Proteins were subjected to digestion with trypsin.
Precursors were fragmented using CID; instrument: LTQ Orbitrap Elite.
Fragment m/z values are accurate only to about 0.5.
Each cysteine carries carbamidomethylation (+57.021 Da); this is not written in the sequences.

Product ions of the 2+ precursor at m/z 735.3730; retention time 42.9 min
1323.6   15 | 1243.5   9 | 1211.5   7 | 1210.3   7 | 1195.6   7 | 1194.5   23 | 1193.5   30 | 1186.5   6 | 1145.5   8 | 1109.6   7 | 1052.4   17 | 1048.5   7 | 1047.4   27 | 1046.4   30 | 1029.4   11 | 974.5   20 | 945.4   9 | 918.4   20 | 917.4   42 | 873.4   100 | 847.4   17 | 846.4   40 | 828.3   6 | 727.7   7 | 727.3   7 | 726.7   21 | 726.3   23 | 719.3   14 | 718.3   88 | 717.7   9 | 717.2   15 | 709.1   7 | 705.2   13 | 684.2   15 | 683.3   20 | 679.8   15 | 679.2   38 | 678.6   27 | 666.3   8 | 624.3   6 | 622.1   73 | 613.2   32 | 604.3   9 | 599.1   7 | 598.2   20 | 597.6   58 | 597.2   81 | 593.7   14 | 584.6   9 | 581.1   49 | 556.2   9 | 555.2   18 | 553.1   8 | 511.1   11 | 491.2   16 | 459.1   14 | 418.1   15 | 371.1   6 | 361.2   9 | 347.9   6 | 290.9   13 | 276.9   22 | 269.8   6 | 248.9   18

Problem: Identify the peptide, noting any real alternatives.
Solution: {"IYFEAYQHGTLK": 0.99}

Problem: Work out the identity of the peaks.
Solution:
* 597.2 = y10 2+
* 917.4 = y8
* 846.4 = y7
* 679.2 = y11 2+
* 1046.4 = y9
* 1193.5 = y10
* 726.3 = p-H2O 2+
* 1194.5 = y10 13C
* 683.3 = y6
* 918.4 = y8 13C
* 555.2 = y5
* 847.4 = y7 13C
* 1052.4 = b8
* 1323.6 = b11
* 418.1 = y4
* 459.1 = y8 2+
* 1029.4 = y9-NH3
* 361.2 = y3
* 553.1 = b4
* 666.3 = y6-NH3
* 1109.6 = b9
* 1210.3 = b10
* 624.3 = b5
* 828.3 = y7-H2O

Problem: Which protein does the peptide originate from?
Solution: Nucleotidyltransferase family protein (EHI47_31765, A0A444HM05, Rhizobium leguminosarum), residues 269 to 280; number of other genes with the same peptide: 2.

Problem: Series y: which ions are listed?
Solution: y3, y4, y5, y6, y7, y8, y9, y10 and y11.

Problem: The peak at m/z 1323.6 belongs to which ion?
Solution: The m/z 1323.6 peak is b11, meaning the first 11 residues (IYFEAYQHGTL), charge 1+.